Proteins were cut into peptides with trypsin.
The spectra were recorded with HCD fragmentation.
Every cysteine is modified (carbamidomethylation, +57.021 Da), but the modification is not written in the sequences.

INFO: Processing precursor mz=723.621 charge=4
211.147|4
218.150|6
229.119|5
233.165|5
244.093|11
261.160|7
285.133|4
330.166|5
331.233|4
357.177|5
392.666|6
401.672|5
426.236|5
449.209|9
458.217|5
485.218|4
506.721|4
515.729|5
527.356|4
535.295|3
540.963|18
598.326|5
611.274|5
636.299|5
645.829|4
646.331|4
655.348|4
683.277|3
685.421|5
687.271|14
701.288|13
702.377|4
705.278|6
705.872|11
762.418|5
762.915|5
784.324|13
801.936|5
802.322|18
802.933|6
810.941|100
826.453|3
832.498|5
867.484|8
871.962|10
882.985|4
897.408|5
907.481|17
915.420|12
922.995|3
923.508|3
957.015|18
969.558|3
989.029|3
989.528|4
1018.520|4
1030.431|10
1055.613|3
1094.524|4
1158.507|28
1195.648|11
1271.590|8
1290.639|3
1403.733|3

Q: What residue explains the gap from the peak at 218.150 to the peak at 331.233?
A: It works out to 113.083, which fits leucine or isoleucine (L/I) (residue mass 113.084).

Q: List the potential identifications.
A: {"HFAESETLDQLPLTNPEHFGTPVIAK": 0.99}

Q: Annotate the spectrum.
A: y2 = 218.150, internal LD = 229.119, internal DQ = 244.093, b2 = 285.133, internal TLD = 330.166, y3 = 331.233, internal LDQ = 357.177, b7-H2O²⁺ = 392.666, b7²⁺ = 401.672, internal PLTN = 426.236, b8-H2O²⁺ = 449.209, b8²⁺ = 458.217, b4 = 485.218, b9-H2O²⁺ = 506.721, b9²⁺ = 515.729, y5 = 527.356, y15³⁺ = 540.963, y11²⁺ = 598.326, b11²⁺ = 636.299, y12²⁺ = 655.348, b6-H2O = 683.277, y7 = 685.421, b6 = 701.288, y13²⁺ = 705.872, y14²⁺ = 762.418, y14²⁺ isotope = 762.915, b7-H2O = 784.324, y15-H2O²⁺ = 801.936, y15²⁺ = 810.941, y8 = 832.498, y16²⁺ = 867.484, b8-H2O = 897.408, b8 = 915.420, y17-NH3²⁺ = 922.995, y9 = 969.558, y18²⁺ = 989.029, y18²⁺ isotope = 989.528, b10 = 1158.507, y11 = 1195.648, b11 = 1271.590

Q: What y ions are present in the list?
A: y2, y3, y5, y7, y8, y9, y11, y12, y13, y14, y15, y16 and y18.

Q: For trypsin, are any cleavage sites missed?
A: No missed cleavages.